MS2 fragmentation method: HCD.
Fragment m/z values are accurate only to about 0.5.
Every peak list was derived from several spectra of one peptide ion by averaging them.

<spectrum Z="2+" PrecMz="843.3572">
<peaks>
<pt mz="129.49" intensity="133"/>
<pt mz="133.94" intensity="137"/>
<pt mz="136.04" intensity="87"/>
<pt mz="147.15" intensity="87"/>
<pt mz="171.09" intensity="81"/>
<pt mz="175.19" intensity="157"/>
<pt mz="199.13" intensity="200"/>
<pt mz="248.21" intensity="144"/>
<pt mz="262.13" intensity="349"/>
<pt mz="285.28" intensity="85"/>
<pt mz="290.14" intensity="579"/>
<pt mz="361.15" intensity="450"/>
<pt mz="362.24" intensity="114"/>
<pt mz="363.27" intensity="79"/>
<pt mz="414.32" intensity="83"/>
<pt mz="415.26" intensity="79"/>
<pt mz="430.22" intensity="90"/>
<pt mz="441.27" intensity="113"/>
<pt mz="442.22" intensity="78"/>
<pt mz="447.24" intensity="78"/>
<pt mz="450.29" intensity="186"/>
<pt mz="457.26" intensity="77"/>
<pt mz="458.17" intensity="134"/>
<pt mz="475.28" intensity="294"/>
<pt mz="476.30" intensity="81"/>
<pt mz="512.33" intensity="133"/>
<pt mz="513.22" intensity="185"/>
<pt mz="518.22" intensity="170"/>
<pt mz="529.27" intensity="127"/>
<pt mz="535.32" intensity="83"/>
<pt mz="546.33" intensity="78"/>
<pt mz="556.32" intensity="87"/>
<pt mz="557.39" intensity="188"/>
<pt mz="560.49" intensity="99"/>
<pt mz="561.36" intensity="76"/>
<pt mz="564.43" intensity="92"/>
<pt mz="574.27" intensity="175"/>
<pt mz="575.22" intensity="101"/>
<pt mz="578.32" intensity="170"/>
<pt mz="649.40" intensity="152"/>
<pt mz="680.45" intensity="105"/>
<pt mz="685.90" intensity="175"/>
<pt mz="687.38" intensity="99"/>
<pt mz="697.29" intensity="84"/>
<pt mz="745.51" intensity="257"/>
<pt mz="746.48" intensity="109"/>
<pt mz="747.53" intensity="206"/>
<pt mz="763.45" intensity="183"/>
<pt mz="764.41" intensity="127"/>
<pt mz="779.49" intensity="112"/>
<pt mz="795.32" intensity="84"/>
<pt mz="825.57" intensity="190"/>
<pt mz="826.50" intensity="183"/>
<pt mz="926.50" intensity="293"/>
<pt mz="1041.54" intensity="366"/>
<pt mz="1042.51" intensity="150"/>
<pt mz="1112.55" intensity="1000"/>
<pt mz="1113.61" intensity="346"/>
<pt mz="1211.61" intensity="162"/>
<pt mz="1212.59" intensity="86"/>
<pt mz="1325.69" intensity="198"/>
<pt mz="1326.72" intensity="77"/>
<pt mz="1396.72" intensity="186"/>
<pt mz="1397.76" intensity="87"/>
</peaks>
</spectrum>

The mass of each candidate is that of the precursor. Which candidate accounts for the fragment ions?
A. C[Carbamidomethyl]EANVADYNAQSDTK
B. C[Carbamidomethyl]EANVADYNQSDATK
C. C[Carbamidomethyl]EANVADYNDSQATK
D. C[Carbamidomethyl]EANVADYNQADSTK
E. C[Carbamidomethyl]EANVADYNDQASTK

Answer A: C[Carbamidomethyl]EANVADYNAQSDTK. Matched b and y ions stand at 18 for A, 15 for B, 16 for C, 16 for D and 15 for E.

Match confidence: very high, 99%
Peak annotations: 136.04 is imm(Y), 147.15 is y1, 248.21 is y2, 262.13 is a2, 290.14 is b2, 361.15 is b3, 362.24 is b3 isotope, 363.27 is y3, 447.24 is a4, 450.29 is y4, 457.26 is b4-H2O, 458.17 is b4-NH3, 475.28 is b4, 476.30 is b4 isotope, 546.33 is a5, 556.32 is b5-H2O, 574.27 is b5, 578.32 is y5, 649.40 is y6, 763.45 is y7, 926.50 is y8, 1041.54 is y9, 1042.51 is y9 isotope, 1112.55 is y10, 1113.61 is y10 isotope, 1211.61 is y11, 1212.59 is y11 isotope, 1325.69 is y12, 1326.72 is y12 isotope, 1396.72 is y13, 1397.76 is y13 isotope